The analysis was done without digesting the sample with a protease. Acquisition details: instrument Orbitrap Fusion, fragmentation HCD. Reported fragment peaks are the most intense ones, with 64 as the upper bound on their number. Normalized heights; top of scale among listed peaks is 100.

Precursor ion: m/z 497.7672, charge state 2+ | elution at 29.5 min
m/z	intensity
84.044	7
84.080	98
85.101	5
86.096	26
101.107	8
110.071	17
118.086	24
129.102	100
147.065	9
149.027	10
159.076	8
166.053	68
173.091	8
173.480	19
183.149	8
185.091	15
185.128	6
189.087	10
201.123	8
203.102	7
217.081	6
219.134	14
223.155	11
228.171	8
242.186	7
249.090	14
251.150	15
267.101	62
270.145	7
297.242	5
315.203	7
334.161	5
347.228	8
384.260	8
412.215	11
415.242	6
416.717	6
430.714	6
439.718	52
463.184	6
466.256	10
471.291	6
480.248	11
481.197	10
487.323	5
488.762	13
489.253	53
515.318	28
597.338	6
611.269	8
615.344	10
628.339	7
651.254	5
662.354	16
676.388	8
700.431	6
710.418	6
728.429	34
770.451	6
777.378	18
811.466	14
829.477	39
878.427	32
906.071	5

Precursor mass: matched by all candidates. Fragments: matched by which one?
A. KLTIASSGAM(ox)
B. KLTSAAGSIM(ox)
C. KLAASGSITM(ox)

Answer C: KLAASGSITM(ox).

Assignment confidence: 0.99
Explained peaks: y1 166.053; y2 267.101; y6 611.269; b2 242.186; b4 384.260; b5 471.291; b7 615.344; b8 728.429; b9 829.477; b9++ 415.242; y2-CH4SO 203.102; y2-H2O 249.090; b7-H2O 597.338; b8-H2O 710.418; b9-H2O 811.466; a1 101.107; a8 700.431; p-H2O++ 488.762; p-NH3++ 489.253; imm(K-NH3) 84.080; imm(L/I) 86.096
Further peaks fit a co-eluting peptide: KVSTVM(ox)DTV (2+, m/z 498.26): y1 118.086; y2 219.134; b2 228.171; b3 315.203; y3 334.161; y4 481.197; b5 515.318; b6 662.354; b7 777.378; b8 878.427